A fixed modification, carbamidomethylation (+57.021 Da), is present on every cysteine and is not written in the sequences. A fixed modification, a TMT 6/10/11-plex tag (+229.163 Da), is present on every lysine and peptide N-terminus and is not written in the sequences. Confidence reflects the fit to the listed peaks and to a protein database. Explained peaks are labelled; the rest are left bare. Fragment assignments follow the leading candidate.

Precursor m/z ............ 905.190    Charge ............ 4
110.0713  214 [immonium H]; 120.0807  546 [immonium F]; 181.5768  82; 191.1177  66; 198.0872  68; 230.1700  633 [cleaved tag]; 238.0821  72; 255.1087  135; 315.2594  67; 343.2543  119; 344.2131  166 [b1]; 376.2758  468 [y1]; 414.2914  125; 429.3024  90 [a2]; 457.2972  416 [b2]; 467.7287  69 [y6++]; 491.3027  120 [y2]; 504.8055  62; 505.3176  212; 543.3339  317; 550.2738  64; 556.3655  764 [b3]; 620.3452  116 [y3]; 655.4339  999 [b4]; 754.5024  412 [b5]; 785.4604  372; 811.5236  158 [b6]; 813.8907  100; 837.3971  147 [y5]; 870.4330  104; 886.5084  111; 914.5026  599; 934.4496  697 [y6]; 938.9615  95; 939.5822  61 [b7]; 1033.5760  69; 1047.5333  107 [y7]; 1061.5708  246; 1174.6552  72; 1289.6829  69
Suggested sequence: NLVVVGQSAFADFDGDGHM[+15.9949]DHLLPGCEDK
Estimated probability: 90%
Mods: oxidation on M19; Calculated monoisotopic mass: 3616.7332 Da; Backbone bonds with an ion: 13 of 28; Measured neutral mass: 3616.731 Da; Order taken from the database: S8-L22, G25-C26

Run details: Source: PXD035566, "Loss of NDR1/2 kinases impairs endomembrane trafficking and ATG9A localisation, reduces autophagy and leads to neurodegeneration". Sample source (organism): Mus musculus. Sample details: strain: C57BL/6J background; material: hippocampus; time: postnatal day 20; extract: total proteome (phospho-enrichment flow-through), high-pH reversed-phase fraction; tmt mix: 5 control and 5 Ndr1/2 double knockout hippocampi; fraction: high-pH fraction 4. The protease here was trypsin. Note that the data were acquired on Orbitrap Eclipse with HCD fragmentation.